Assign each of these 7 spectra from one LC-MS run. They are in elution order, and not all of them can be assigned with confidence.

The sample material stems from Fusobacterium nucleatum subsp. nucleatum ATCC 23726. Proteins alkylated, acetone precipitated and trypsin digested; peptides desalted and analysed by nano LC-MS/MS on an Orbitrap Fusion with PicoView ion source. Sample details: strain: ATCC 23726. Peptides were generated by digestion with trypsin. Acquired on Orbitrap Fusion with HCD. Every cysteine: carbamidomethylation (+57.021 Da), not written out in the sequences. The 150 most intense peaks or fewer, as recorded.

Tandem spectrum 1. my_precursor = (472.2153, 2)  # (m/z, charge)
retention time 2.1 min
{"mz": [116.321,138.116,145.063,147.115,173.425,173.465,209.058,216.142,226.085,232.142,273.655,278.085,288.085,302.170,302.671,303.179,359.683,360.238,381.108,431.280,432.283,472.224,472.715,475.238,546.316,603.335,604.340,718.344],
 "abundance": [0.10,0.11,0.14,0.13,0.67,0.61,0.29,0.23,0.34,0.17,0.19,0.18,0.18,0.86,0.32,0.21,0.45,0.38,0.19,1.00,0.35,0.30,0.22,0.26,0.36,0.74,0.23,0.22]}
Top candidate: no reliable match

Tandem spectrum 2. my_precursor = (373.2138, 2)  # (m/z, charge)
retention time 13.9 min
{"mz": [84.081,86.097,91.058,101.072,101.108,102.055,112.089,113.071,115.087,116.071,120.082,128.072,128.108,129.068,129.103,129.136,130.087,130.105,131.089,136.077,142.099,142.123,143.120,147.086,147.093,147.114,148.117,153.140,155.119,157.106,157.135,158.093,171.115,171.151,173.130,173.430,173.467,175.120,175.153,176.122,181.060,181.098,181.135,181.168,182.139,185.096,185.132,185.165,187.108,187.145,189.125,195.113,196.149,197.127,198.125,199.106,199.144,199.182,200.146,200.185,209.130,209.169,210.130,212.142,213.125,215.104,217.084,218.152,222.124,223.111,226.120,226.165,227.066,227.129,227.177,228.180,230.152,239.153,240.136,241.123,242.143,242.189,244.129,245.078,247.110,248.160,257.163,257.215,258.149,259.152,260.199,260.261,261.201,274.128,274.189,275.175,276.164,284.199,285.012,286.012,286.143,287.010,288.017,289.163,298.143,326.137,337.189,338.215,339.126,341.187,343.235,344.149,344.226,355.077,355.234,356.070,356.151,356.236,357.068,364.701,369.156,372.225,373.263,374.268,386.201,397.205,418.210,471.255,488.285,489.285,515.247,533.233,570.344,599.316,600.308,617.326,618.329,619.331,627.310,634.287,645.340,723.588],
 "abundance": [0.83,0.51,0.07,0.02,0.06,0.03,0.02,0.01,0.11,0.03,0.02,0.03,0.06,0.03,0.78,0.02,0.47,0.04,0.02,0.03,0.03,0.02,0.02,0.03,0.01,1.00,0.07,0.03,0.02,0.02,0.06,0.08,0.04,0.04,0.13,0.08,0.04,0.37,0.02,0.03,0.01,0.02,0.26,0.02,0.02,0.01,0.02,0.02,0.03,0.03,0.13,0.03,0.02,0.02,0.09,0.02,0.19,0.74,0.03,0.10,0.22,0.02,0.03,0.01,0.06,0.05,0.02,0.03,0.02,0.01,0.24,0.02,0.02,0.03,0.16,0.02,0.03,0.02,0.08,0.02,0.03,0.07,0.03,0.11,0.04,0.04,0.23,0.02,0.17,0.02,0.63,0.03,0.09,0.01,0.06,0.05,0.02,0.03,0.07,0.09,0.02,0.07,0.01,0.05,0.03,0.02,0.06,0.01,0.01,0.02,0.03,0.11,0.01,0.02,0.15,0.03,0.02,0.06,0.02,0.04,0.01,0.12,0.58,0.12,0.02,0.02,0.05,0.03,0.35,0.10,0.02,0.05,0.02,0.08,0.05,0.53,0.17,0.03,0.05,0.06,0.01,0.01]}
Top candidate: no reliable match

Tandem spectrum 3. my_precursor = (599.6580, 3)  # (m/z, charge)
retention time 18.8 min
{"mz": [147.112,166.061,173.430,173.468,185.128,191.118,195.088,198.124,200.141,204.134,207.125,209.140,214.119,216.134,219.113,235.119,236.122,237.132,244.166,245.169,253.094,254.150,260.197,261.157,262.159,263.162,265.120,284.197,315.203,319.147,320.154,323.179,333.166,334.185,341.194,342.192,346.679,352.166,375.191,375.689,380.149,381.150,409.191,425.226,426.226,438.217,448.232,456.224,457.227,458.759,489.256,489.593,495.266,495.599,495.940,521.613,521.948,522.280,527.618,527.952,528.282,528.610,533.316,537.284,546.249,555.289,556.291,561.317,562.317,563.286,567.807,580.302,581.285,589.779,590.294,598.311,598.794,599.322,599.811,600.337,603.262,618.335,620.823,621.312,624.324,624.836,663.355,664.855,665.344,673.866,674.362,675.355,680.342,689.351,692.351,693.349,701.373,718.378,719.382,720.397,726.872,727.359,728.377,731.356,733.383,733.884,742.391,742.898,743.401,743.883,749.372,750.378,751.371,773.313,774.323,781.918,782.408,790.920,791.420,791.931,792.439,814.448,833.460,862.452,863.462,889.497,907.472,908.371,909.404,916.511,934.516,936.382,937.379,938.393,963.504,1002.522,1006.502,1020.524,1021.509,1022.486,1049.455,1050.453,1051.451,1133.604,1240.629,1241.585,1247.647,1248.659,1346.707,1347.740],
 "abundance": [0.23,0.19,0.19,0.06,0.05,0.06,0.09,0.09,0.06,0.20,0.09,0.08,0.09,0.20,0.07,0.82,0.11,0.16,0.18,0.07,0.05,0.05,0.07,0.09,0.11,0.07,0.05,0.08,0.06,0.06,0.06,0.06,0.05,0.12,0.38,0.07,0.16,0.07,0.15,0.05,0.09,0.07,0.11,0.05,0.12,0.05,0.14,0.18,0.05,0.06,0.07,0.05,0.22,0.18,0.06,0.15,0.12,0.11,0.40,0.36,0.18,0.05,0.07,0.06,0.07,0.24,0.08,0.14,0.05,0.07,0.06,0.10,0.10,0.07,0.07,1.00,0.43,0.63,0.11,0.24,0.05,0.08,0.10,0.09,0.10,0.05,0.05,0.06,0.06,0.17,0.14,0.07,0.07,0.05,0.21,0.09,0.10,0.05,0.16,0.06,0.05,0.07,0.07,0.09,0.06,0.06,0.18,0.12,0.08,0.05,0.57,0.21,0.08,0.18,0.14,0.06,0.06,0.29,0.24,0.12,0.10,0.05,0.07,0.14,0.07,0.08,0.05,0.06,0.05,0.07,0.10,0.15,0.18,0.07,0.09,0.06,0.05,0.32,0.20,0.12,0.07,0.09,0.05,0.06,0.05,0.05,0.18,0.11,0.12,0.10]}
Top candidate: unidentified
A peptide near this m/z would explain some peaks: SKPHVNIGTIGHVDHGK (3+), giving 147.112 y1 | 204.134 y2 | 216.134 b2 | 341.194 y3 | 555.289 y5 | 663.355 b6 | 692.351 y6 | 749.372 y7 | 833.460 b8 | 862.452 y8 | 934.516 b9 | 963.504 y9 | 1020.524 y10 | 1133.604 y11 | 1247.647 y12

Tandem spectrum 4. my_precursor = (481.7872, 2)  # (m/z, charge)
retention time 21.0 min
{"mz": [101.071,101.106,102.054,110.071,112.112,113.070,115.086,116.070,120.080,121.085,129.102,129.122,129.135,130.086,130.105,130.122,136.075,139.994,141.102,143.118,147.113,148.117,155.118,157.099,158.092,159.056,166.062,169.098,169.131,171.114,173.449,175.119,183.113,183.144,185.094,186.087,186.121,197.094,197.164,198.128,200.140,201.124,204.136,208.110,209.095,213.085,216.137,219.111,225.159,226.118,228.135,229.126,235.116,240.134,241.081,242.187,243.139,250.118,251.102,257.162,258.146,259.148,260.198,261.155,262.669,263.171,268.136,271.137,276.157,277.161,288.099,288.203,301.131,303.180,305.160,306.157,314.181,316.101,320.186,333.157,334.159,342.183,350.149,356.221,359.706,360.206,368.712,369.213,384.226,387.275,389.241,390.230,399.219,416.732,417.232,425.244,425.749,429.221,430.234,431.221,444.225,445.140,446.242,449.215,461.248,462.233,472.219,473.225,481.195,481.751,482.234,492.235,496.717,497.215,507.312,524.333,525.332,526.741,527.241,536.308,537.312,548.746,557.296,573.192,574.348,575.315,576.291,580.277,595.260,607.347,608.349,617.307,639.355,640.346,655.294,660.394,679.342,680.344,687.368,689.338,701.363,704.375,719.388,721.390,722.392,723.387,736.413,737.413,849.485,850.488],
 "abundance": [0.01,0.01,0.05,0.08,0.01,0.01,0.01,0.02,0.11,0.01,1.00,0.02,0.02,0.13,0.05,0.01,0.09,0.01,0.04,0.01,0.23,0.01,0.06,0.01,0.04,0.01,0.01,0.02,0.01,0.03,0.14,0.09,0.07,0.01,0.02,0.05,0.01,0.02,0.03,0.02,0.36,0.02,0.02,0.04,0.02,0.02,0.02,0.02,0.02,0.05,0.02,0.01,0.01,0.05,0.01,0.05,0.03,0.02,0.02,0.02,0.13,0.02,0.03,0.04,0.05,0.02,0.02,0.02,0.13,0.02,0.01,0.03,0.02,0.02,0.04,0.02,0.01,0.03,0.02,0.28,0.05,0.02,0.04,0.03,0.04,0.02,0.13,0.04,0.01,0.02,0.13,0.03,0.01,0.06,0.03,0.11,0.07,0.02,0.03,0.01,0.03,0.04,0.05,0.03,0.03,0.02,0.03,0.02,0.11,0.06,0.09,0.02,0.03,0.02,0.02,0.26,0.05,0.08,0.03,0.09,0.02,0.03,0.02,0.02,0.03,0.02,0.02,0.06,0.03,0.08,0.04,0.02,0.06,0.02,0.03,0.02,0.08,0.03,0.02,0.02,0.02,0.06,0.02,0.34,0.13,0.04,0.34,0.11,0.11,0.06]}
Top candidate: IKNAFIEK
Match confidence: 98%
Theoretical neutral mass: 961.5597 Da | Protein: Beta-eliminating lyase (ltaE, D5RDS2)
Labelled peaks: 129.102 y1-18 | 721.390 y6 | 333.157 internal NAF | 147.113 y1 | 130.086 y1-17 | 258.146 y2-18 | 276.157 y2 | 722.392 y6+i | 389.241 y3 | 425.244 y7^2 | 849.485 y7 | 120.080 imm. F | 536.308 y4 | 607.347 y5 | 425.749 y7^2+i | 850.488 y7+i | 416.732 y7-17^2 | 334.159 internal NAF+i | 242.187 b2 | 102.054 imm. E | 446.242 internal NAFI | 608.349 y5+i | 417.232 y7-17^2+i | 259.148 y2-18+i | 537.312 y4+i | 277.161 y2+i | 225.159 b2-17 | 121.085 imm. F+i | 148.117 y1+i | 314.181 internal KNA | 101.106 imm. K

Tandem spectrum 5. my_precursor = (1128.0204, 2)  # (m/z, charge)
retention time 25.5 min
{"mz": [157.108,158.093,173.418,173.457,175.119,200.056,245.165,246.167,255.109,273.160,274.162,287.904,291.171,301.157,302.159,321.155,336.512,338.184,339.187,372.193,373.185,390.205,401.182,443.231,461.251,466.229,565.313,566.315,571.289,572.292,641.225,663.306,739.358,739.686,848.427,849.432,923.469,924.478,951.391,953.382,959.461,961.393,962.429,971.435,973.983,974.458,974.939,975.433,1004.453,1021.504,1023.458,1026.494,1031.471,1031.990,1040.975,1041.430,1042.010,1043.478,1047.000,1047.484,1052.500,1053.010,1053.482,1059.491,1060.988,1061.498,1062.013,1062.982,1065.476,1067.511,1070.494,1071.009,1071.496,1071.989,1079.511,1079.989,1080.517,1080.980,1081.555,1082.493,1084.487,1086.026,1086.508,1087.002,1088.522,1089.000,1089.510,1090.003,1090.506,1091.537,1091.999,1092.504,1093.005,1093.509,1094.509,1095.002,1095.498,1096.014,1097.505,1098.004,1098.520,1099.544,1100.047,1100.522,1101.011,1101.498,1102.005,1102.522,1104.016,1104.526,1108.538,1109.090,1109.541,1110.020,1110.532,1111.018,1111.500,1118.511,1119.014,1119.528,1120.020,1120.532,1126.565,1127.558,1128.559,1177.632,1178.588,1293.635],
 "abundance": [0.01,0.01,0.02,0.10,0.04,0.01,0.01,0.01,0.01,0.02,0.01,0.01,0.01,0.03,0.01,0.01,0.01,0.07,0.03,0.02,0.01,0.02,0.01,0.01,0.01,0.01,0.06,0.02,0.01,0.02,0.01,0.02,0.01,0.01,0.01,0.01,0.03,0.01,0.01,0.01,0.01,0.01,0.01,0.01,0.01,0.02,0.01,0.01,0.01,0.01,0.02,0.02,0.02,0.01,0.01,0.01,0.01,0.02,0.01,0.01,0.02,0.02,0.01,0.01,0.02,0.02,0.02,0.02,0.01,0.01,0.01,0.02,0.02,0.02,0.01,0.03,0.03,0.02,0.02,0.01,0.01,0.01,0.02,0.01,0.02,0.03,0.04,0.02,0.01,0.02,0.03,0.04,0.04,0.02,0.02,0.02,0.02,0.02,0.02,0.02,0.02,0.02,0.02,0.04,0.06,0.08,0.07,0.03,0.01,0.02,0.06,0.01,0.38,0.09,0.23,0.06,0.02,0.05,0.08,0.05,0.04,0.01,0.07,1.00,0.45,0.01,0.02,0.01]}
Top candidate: no reliable match

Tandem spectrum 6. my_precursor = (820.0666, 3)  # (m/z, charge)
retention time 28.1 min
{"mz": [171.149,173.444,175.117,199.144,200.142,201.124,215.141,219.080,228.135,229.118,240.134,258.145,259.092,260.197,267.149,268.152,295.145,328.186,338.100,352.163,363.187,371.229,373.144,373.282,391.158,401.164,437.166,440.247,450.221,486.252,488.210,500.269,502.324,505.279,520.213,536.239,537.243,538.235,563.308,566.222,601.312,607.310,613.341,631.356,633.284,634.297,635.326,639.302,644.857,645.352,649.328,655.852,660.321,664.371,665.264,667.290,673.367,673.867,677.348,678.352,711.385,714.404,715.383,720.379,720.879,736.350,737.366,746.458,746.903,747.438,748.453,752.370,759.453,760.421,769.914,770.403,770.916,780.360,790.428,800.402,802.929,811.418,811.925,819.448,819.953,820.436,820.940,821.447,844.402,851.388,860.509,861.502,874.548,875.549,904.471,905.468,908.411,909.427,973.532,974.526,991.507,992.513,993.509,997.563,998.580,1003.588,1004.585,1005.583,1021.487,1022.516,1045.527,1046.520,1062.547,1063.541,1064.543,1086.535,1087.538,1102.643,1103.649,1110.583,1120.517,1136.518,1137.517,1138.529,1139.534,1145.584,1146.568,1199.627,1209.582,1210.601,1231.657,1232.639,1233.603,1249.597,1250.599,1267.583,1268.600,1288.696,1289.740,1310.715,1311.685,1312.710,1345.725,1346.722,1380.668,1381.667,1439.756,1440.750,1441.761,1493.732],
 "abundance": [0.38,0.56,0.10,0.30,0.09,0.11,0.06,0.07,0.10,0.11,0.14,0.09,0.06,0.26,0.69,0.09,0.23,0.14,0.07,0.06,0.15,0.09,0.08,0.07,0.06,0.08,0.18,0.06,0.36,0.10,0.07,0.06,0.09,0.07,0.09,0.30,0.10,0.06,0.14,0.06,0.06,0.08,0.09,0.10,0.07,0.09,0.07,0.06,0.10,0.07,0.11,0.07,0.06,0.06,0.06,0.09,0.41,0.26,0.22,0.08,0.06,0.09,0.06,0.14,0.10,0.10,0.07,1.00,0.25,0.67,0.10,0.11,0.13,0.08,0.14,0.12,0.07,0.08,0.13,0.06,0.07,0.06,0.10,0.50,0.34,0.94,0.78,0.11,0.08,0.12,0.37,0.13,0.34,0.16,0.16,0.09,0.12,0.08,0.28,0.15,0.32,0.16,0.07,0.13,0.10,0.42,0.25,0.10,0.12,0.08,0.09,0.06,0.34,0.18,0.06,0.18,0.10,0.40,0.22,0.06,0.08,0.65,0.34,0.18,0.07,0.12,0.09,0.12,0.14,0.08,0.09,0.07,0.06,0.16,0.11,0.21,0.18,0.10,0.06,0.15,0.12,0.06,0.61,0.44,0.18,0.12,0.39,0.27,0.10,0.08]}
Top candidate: none found
A peptide near this m/z would explain some peaks: FFGGEEITKEEIIK (2+), giving 260.197 y2 | 295.145 b2 | 352.163 b3 | 373.282 y3 | 502.324 y4 | 780.360 b7 | 860.509 y7 | 1267.583 b11 | 1288.696 y11 | 1345.725 y12 | 1380.668 b12

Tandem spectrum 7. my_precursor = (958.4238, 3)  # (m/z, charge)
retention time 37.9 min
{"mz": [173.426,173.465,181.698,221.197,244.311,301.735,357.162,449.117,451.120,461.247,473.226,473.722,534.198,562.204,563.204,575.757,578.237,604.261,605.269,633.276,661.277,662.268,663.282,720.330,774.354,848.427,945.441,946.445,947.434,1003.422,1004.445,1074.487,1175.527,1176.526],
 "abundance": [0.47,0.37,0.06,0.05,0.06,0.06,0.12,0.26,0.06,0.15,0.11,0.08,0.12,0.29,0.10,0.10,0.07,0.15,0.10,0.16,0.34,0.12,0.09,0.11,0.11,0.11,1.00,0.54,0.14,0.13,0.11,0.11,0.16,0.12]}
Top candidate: no confident match